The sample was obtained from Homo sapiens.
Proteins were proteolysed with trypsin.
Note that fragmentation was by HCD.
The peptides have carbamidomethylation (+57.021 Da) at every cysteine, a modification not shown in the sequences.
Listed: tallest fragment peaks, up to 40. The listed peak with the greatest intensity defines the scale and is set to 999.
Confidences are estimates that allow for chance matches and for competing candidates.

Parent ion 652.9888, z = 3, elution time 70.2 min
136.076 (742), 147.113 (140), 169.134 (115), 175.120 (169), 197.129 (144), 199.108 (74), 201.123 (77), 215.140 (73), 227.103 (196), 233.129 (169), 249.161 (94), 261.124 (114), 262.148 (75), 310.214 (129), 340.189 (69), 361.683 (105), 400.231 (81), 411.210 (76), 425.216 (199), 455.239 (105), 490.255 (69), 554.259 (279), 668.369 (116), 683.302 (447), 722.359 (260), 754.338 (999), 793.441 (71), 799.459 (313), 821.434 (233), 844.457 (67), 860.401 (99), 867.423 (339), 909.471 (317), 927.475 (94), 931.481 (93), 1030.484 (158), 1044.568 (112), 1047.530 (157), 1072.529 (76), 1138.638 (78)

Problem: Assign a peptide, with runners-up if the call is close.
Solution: PVLTQESATYIAEEYSR
How sure: firm

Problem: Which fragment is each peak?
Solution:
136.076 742 immonium Y
147.113 140 unassigned
169.134 115 a2
175.120 169 y1
197.129 144 b2
199.108 74 unassigned
201.123 77 unassigned
215.140 73 int LT
227.103 196 unassigned
233.129 169 unassigned
249.161 94 unassigned
261.124 114 unassigned
262.148 75 unassigned
310.214 129 b3
340.189 69 unassigned
361.683 105 unassigned
400.231 81 unassigned
411.210 76 unassigned
425.216 199 y3
455.239 105 unassigned
490.255 69 unassigned
554.259 279 y4
668.369 116 b6
683.302 447 y5
722.359 260 unassigned
754.338 999 y6
793.441 71 unassigned
799.459 313 unassigned
821.434 233 unassigned
844.457 67 unassigned
860.401 99 unassigned
867.423 339 y7
909.471 317 b9-H2O
927.475 94 b9
931.481 93 unassigned
1030.484 158 y8
1044.568 112 unassigned
1047.530 157 unassigned
1072.529 76 b10-H2O
1138.638 78 unassigned

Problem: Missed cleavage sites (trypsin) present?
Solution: Zero.

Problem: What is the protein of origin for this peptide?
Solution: DNA replication licensing factor MCM3 (MCM3, P25205), residues 580 to 596.